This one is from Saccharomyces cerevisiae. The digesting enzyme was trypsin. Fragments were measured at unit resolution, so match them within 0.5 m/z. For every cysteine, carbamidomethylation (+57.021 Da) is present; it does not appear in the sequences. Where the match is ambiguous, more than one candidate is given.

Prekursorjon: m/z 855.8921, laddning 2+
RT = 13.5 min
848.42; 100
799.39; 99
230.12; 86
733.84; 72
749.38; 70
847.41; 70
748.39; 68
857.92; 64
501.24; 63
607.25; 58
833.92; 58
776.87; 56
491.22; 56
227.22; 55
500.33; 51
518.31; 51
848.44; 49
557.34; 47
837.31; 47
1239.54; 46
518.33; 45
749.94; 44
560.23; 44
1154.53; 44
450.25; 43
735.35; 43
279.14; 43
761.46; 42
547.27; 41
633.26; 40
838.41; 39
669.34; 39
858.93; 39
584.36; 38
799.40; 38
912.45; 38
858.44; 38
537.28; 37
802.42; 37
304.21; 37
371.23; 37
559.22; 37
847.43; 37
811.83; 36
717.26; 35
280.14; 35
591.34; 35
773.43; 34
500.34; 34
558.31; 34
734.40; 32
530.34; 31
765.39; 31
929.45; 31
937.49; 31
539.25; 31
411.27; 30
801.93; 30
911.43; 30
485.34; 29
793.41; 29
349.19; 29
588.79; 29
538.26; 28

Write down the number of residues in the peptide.
Length: 14 residues.

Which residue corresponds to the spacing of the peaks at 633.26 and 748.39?
The separation is 115.13, consistent with aspartate (D) at residue mass 115.03.

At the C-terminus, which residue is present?
R, arginine.

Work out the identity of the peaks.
{"y13^2+": 799.39, "y6": 748.39, "b2": 227.22, "y4": 518.31, "b5": 557.34, "y9": 1154.53, "y5": 633.26, "b6-17": 669.34, "y7": 911.43}

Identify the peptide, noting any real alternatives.
ILDNTENYDDTELR (confidence 99%)

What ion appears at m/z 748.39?
For m/z 748.39, the assignment is y6: the last 6 residues (DDTELR), charge 1+.

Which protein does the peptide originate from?
Kinetochore-associated protein DSN1 (DSN1, P40568), residues 376 to 389.

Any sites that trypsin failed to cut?
No missed sites.

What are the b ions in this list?
b2 and b5.